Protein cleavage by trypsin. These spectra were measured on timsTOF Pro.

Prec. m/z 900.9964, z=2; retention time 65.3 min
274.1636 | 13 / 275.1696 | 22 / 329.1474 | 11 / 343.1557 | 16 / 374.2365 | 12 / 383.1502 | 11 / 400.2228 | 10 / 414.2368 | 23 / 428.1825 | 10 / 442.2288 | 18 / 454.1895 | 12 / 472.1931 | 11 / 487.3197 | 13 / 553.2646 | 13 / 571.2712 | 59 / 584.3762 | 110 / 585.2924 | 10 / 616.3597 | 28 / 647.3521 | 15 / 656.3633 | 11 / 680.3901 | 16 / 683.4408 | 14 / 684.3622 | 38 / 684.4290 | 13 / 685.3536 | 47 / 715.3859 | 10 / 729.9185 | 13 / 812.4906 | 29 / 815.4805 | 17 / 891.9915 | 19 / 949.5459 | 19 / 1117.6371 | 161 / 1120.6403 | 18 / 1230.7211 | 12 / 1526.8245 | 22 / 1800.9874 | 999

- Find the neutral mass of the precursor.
  1799.978 Da. Working: subtract the proton mass 1.00728 from the m/z, then multiply by 2.

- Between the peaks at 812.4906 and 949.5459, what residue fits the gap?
  Taking the difference yields 137.0553, in agreement with histidine (H), residue mass 137.0589.

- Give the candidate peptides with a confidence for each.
  GDLGVELPAHEVPLVQK
ID confidence: 99%

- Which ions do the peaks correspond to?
  y2+ at 275.1696, y3+ at 374.2365, y4+ at 487.3197, y5+ at 584.3762, y6+ at 683.4408, y7+ at 812.4906, y8+ at 949.5459, y10+ at 1117.6371, y11+ at 1230.7211, y12++ at 680.3901, y13++ at 729.9185, b4+ at 343.1557, b5+ at 442.2288, b6+ at 571.2712, b7+ at 684.3622, b15+ at 1526.8245, b6-H2O+ at 553.2646, a5+ at 414.2368, a7+ at 656.3633, parent-H2O++ at 891.9915, parent+ at 1800.9874

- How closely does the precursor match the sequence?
  Error +0.1 ppm vs. calculated m/z 900.9964.

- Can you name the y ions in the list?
  y2, y3, y4, y5, y6, y7, y8, y10, y11, y12 and y13.